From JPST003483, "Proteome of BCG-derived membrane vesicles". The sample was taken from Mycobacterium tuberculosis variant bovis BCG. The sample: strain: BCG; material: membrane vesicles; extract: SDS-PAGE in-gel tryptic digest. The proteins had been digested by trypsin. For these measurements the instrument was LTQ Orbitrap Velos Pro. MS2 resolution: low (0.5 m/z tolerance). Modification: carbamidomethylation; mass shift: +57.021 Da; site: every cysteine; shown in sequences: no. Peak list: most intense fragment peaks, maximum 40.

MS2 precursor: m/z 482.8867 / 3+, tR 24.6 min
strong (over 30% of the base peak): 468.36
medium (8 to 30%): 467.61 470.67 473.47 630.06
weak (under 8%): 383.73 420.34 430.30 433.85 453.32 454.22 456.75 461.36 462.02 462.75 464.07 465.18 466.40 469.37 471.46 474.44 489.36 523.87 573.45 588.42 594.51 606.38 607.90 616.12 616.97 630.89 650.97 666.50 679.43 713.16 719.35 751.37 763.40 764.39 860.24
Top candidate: TNAENEFVTIKK and an iron(III) ion in place of three protons (+52.911 Da), position not fixed by the fragments - 0.40; or none of these - 0.60
Neutral mass: 1445.638 Da
Ion assignments: 470.67 b8-H2O++, 489.36 y4, 588.42 y5